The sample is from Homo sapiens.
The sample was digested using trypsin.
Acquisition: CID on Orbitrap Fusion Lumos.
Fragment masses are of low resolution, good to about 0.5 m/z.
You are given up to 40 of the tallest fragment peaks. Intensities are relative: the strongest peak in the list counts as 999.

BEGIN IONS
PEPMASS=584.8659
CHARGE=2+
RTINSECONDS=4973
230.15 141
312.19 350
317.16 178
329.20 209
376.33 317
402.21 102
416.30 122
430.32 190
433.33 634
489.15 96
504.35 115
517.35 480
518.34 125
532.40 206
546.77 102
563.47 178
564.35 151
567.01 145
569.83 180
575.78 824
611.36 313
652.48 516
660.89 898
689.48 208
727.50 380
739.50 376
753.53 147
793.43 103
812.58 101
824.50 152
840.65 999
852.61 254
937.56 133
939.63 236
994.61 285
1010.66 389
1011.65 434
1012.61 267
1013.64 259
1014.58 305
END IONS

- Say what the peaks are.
  312.19 = y3-NH3, 317.16 = b1, 329.20 = y3, 402.21 = a2, 430.32 = b2, 517.35 = b3, 518.34 = b3 isotope, 575.78 = p-H2O²⁺, 652.48 = y6, 727.50 = b5, 739.50 = y7, 812.58 = a6, 840.65 = b6, 852.61 = y8, 937.56 = b7, 994.61 = b8

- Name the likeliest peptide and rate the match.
  (tmt)-SLSPILPGR
Est. probability: 99%
Other possibilities: none

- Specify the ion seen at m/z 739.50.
  The signal at m/z 739.50 is annotated y7: the last 7 residues (SPILPGR), charge 1+.